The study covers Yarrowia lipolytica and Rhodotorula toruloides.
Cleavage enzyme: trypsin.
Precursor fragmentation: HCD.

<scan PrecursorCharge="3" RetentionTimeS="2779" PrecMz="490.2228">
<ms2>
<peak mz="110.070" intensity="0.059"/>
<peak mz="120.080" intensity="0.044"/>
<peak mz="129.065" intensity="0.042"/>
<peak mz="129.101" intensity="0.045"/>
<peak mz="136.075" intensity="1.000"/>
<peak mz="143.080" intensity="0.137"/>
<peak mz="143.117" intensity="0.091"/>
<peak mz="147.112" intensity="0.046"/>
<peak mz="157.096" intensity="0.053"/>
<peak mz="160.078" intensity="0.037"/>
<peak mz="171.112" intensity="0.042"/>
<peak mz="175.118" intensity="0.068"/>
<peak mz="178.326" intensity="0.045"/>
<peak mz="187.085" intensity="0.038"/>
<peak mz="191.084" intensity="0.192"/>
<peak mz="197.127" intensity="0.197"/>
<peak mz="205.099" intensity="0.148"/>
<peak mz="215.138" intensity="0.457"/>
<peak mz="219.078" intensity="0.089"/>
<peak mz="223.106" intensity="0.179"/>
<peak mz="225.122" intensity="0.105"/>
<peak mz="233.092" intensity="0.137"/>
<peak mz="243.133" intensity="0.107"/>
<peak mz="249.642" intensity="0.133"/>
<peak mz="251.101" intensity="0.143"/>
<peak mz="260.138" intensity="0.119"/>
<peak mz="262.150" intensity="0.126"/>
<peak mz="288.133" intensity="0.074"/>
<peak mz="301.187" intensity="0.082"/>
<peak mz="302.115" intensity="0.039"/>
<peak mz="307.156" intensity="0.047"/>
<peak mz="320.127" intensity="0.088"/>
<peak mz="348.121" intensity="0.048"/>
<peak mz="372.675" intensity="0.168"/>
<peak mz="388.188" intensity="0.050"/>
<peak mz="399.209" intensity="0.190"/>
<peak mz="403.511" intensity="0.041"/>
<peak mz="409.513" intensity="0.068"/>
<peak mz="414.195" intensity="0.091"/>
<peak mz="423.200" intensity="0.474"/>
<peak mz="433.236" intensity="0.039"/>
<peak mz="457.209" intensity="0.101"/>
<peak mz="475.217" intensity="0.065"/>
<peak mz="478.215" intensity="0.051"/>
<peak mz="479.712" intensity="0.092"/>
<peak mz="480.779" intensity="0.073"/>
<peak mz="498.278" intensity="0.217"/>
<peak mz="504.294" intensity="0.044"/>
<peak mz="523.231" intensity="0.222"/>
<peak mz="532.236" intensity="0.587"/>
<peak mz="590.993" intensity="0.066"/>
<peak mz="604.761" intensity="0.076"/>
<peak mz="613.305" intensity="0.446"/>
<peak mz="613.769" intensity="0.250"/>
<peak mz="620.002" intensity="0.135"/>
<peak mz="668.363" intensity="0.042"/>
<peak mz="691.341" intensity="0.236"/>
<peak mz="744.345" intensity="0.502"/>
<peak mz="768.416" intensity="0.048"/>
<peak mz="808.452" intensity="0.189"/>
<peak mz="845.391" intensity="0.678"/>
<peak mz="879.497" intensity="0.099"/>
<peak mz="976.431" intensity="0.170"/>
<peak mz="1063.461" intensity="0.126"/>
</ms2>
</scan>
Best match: ELYSMTMDVHSR
Match probability: 0.99
Molecular formula: C61H97N17O21S2; Residues the ladder does not order: E1-L2
Annotation: 136.075 immonium Y, 845.391 y7+, 532.236 y9++, 744.345 y6+, 423.200 y7++, 215.138 a2+, 613.305 y5+, 613.769 y10++, 523.231 y9-H2O++, 498.278 y4+, 191.084 int. SM-CO, 399.209 y3+, 223.106 int. YS-CO, 976.431 y8+, 372.675 y6++, 251.101 int. YS, 233.092 int. YS-H2O, 249.642 y4++, 262.150 y2+, 1063.461 y9+, 243.133 b2+, 225.122 b2-H2O+, 479.712 y8-H2O++, 414.195 y7-H2O++, 219.078 int. SM, 320.127 int. SMT, 604.761 y10-H2O++, 409.513 y10+++, 175.118 y1+, 475.217 b4-H2O+, 110.070 immonium H, 388.188 b3-H2O+, 348.121 int. TMD, 307.156 y5++, 302.115 int. SMT-H2O